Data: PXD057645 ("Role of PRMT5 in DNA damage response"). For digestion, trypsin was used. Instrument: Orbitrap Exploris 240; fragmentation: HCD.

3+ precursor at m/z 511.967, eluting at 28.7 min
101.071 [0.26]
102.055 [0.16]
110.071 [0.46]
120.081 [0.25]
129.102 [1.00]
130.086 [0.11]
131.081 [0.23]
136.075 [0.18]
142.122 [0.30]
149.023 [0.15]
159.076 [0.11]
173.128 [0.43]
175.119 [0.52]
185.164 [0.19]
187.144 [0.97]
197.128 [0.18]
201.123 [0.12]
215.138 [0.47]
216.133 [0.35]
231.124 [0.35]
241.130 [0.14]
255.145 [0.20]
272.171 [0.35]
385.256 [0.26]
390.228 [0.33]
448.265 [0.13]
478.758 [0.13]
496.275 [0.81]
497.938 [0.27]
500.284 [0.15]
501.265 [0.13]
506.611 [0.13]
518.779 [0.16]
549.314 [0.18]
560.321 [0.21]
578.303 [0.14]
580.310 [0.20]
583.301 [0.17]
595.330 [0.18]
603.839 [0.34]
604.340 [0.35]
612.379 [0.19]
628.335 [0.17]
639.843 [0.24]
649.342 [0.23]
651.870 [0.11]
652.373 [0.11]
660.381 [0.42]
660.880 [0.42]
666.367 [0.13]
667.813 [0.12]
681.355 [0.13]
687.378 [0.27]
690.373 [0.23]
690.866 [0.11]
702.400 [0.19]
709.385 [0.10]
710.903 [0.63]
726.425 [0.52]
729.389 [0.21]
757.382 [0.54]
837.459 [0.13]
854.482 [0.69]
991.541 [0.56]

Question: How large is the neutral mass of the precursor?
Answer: 1532.879 Da, from (m/z − 1.00728) × 3.

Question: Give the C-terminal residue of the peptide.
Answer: Arginine (R).

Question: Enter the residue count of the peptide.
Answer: Its length is 13 residues.

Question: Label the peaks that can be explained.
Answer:
ion	m/z
Q immonium	101.071
H immonium	110.071
int LS-CO	173.128
y(1)	175.119
a(2)	187.144
b(2)-H2O	197.128
int LS	201.123
b(2)	215.138
int SK	216.133
y(2)-NH3	255.145
y(2)	272.171
y(3)	385.256
y(8)(2+)	496.275
y(9)(2+)	560.321
y(10)-NH3(2+)	595.330
y(10)(2+)	603.839
y(10)(2+) 13C	604.340
y(5)	612.379
y(11)-NH3(2+)	651.870
y(11)-NH3(2+) 13C	652.373
y(11)(2+)	660.381
y(11)(2+) 13C	660.880
y(12)(2+)	710.903
y(6)	726.425
y(7)-NH3	837.459
y(7)	854.482
y(8)	991.541

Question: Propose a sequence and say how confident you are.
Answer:
* ITLSKHQNVQLPR [0.99]